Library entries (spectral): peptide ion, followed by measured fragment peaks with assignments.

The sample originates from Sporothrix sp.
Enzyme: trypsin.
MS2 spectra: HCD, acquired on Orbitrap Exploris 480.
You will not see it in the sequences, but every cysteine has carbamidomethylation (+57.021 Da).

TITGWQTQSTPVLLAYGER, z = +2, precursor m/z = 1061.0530
(120.081 10) (127.087 6) (129.102 20) (136.076 12)(immonium Y) (138.055 9)
(141.102 6) (147.076 5) (147.113 8) (155.082 7) (159.077 7)(TG internal)
(159.091 29)(immonium W) (169.098 9) (169.134 6) (175.119 25)(y1) (183.150 8)
(186.124 9) (187.144 24)(a2) (197.129 8)(b2-H2O) (199.181 5) (201.123 5)
(211.145 6) (212.104 13)(QT-H2O internal) (215.138 31)(b2) (217.082 6) (226.119 11)
(226.506 9) (229.155 10) (230.114 29)(QT internal) (242.148 5) (244.132 10)
(263.140 8) (268.169 6) (272.166 6) (284.126 6) (287.138 6)(y2-NH3)
(297.156 7) (298.122 5) (300.158 7) (311.174 5) (315.146 10)(WQ internal)
(316.188 8)(b3) (333.191 5) (341.184 5) (345.157 13)(TGW internal) (355.199 9)(b4-H2O)
(361.185 22)(y3) (373.210 10)(b4) (398.179 5) (428.209 19) (455.208 7)
(473.216 17)(TGWQ internal) (524.245 17)(y4) (527.275 6) (531.293 16)(a5) (541.277 12)(b5-H2O)
(556.251 6) (559.284 12)(b5) (574.267 9) (584.194 7) (586.266 11)
(595.284 44)(y5) (601.374 10) (625.307 5) (669.342 8)(b6-H2O) (687.337 10)(b6)
(702.323 7) (708.374 17)(y6) (709.366 6)(y13-NH3(2+)) (752.370 7) (760.328 6)
(770.370 6)(b7-H2O) (771.367 6)(b7-NH3) (772.339 5) (798.510 8) (821.460 21)(y7)
(853.468 8) (858.421 7) (918.447 20) (950.454 6) (962.492 5)
(1017.568 100)(y9) (1029.568 6) (1043.491 17) (1044.516 9) (1052.523 6)(parent-NH3(2+))
(1112.568 6) (1118.619 34)(y10) (1169.608 7) (1205.661 65)(y11) (1316.670 10)(y12-NH3)
(1317.697 7) (1320.620 6) (1333.716 29)(y12) (1390.699 7) (1416.760 7)(y13-H2O)
(1434.763 80)(y13) (1544.815 8)(y14-H2O) (1545.791 17)(y14-NH3) (1562.819 42)(y14) (1805.924 8)(y16)
Chance of being right: 99%

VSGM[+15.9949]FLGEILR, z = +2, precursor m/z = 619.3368
(120.081 100)(immonium F) (124.039 8) (127.087 7) (129.066 9) (129.102 93)
(130.066 10) (130.086 18) (132.081 7) (136.076 84) (141.066 7)
(143.082 7) (143.118 8) (147.077 9) (147.113 28) (155.082 7)
(157.097 35) (157.134 8) (158.093 11)(y1-NH3) (159.076 7) (159.092 67)
(159.113 14)(a2) (167.082 10) (169.097 8)(b2-H2O) (169.134 13) (171.113 10)
(173.128 25) (175.119 64)(y1) (183.113 9) (183.150 21) (185.093 8)
(185.129 9) (185.165 9) (186.125 8) (187.087 14) (187.109 13)(b2)
(187.144 29) (188.038 7) (197.129 11) (198.088 8) (199.181 10)
(201.123 28) (205.065 13) (211.144 22) (212.104 7) (213.088 13)
(215.140 21) (216.098 7) (217.135 18) (226.119 34)(b3-H2O) (226.487 11)
(227.177 9) (229.120 11) (229.155 25) (230.114 7) (233.166 12)
(235.117 14) (240.135 8) (244.097 7) (244.130 26)(b3) (244.166 12)
(245.129 7) (246.182 7) (249.127 7) (249.161 10) (263.139 7)
(270.180 7) (279.099 10) (283.143 7) (288.202 8)(y2) (292.098 9)(SGM[+15.9949] internal)
(300.156 7)(LGE internal) (304.133 7) (326.169 8) (340.204 7) (341.183 16)
(359.118 12) (360.193 12) (391.162 9)(b4) (401.289 10)(y3) (437.251 12)
(468.242 7) (475.195 7) (506.189 7) (537.804 7) (552.275 14)
(587.352 70)(y5) (593.379 10) (601.246 11) (602.293 9) (646.365 15)
(651.349 18) (700.438 39)(y6) (740.440 8) (821.448 16) (847.506 60)(y7)
(935.485 9) (987.562 16)(y9-CH4SO) (1051.577 7)(y9) (1074.594 15)(y10-CH4SO) (1138.590 7)(y10)
Chance of being right: 99%